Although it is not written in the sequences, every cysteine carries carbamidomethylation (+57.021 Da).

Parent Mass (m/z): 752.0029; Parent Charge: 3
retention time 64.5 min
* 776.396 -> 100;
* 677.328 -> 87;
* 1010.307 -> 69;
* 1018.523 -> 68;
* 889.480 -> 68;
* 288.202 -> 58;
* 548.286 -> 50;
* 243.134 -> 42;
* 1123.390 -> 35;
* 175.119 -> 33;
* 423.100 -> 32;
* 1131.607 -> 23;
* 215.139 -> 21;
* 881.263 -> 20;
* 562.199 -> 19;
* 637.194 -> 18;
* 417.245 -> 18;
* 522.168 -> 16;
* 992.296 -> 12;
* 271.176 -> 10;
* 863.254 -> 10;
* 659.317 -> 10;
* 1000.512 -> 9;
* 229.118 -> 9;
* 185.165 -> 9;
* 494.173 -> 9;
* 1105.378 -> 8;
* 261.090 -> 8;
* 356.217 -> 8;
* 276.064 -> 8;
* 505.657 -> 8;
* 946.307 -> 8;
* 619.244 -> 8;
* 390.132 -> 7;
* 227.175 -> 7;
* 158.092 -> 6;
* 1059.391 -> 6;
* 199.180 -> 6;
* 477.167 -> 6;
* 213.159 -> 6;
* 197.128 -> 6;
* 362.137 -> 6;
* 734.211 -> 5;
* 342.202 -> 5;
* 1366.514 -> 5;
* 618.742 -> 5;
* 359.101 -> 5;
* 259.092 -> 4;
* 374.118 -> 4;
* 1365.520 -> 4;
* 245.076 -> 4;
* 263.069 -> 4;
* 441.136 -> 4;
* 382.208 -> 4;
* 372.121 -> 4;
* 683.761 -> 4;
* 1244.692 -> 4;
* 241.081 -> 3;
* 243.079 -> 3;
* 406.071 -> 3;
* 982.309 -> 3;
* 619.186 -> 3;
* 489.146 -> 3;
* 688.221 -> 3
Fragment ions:
158.092,y_1-NH3
175.119,y_1
185.165,internal-LV-CO
199.180,internal-LL-CO
213.159,internal-LV
215.139,internal-EL-CO
227.175,internal-LL
229.118,internal-VE
241.081,internal-EE-H2O
243.079,internal-EM-H2O
243.134,internal-EL
245.076,internal-DE
259.092,internal-EE
261.090,internal-EM
263.069,internal-DM[Oxidation]
271.176,y_2-NH3
276.064,b_2
288.202,y_2
342.202,internal-ELV
356.217,internal-ELL
359.101,b_3-CH4SO
362.137,internal-DM[Oxidation]V
372.121,internal-EME-H2O
374.118,internal-DEE
390.132,internal-EME
417.245,y_3
423.100,b_3
477.167,internal-DM[Oxidation]VD
489.146,internal-DDEE
494.173,a_4
522.168,b_4
548.286,y_4
619.186,b_5-H2O
637.194,b_5
659.317,y_5-H2O
677.328,y_5
688.221,b_6-CH4SO
734.211,b_6-H2O
776.396,y_6
863.254,b_7-H2O
881.263,b_7
889.480,y_7
946.307,b_8-CH4SO
982.309,a_8
992.296,b_8-H2O
1000.512,y_8-H2O
1010.307,b_8
1018.523,y_8
1059.391,b_9-CH4SO
1105.378,b_9-H2O
1123.390,b_9
1131.607,y_9
1244.692,y_10
1365.520,b_11
1366.514,b_11 13C
Top hit: CDM[Oxidation]VDDEELLELVEMEIR
Assignment confidence: 99%
Calculated mass: 2252.9851 Da
Mass error: +0.8 ppm
Matched intensity: 94%
Species: Acetivibrio thermocellus
Measured neutral mass: 2252.987 Da
Order not shown by the fragments: C1-D2, D6-E7

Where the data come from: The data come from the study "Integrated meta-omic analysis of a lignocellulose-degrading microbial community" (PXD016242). Enzyme used for proteolysis: trypsin. Acquired on Q Exactive with HCD.